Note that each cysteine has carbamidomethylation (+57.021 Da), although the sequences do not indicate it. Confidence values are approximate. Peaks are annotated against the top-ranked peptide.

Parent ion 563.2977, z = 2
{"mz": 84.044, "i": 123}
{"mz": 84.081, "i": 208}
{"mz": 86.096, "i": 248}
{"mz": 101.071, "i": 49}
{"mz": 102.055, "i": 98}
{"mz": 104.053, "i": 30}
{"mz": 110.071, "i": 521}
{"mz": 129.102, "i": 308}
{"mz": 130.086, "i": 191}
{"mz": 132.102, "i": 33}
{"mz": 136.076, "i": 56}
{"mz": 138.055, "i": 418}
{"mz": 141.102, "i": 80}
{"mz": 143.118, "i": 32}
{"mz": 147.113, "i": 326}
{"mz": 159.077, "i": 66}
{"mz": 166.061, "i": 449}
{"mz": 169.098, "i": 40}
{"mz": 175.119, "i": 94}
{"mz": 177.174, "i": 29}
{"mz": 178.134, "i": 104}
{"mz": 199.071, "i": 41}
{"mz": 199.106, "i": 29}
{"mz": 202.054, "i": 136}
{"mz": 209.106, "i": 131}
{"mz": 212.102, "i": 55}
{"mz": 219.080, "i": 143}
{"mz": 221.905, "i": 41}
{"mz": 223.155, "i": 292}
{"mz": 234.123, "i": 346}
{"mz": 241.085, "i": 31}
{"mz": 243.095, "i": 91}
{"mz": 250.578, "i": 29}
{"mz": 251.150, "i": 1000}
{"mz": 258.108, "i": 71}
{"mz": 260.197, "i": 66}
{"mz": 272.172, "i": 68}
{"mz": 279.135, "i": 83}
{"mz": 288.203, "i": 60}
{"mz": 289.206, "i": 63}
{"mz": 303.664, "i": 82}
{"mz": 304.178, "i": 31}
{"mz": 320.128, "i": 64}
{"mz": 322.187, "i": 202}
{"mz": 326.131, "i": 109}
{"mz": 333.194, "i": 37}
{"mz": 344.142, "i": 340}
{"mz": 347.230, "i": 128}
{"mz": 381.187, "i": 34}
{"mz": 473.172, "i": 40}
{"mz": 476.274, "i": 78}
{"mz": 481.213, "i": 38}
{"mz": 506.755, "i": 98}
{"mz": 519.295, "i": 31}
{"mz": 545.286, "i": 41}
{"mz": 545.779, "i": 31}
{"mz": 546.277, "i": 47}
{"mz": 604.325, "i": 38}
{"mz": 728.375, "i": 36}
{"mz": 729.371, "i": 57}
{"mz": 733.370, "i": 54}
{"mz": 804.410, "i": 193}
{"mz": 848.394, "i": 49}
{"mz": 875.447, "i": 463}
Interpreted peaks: 147.11 y(1), 260.20 y(2), 347.23 y(3), 476.27 y(4), 604.33 y(5), 733.37 y(6), 804.41 y(7), 875.45 y(8), 506.76 y(9)^2+, 251.15 b(2), 322.19 b(3), 129.10 y(1)-H2O, 130.09 y(1)-NH3, 304.18 b(3)-H2O, 381.19 b(7)-H2O^2+, 848.39 b(8)-H2O, 223.16 a(2), 258.11 int. EQ, 84.04 immonium E-H2O, 84.08 immonium K-NH3, 86.10 immonium L/I, 101.07 immonium Q, 102.06 immonium E, 110.07 immonium H
Suggested sequence: LHAAEQESLK
Conf.: 99%
PTMs: none
Formula: C48H80N14O17
Share of listed intensity explained: 57%
Bond coverage: 9 of 9
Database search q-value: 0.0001
From protein: Alpha-1,3-mannosyl-glycoprotein 4-beta-N-acetylglucosaminyltransferase B (MGAT4B, Q9UQ53)

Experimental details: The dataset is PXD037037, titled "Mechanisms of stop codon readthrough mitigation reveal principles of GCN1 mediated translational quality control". Species listed for the study: Caenorhabditis elegans and Homo sapiens. Proteins were proteolysed with trypsin. Run on Q Exactive HF, fragmented with HCD.